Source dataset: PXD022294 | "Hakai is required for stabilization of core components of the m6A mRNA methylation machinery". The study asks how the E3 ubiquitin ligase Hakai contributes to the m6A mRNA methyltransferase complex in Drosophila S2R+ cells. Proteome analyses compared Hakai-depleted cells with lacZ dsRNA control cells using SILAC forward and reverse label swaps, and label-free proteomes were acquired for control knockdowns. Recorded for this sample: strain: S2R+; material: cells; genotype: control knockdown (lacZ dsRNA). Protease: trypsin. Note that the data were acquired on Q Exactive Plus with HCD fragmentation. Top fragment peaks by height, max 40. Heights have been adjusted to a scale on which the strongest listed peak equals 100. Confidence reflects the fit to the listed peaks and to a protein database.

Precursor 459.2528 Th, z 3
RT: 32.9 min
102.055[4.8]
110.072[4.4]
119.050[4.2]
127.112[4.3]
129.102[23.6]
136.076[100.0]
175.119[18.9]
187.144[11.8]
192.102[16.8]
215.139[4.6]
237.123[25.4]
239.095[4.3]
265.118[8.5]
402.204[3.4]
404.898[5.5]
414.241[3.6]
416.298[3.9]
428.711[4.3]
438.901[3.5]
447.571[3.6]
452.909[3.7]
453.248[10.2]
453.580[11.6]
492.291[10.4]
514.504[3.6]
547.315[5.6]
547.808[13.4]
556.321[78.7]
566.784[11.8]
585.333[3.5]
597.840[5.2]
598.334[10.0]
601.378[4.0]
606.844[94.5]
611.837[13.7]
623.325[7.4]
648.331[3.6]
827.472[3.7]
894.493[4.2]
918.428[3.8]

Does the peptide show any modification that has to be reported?
No, none.

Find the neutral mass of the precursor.
1374.737 Da [(m/z − 1.00728) × 3].

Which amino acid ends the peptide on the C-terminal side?
Residue: arginine (R).

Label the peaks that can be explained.
imm(E) = 102.055 | imm(Y) = 136.076 | y1 = 175.119 | a2 = 237.123 | b2 = 265.118 | y10^3 = 404.898 | y7^2 = 414.241 | y3 = 416.298 | precursor-18^3 = 453.248 | precursor-17^3 = 453.580 | y8^2 = 492.291 | y9-18^2 = 547.315 | y9-17^2 = 547.808 | y9^2 = 556.321 | y10-18^2 = 597.840 | y10-17^2 = 598.334 | y5 = 601.378 | y10^2 = 606.844 | y7 = 827.472

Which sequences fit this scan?
1. YTQRPENALKR: 0.99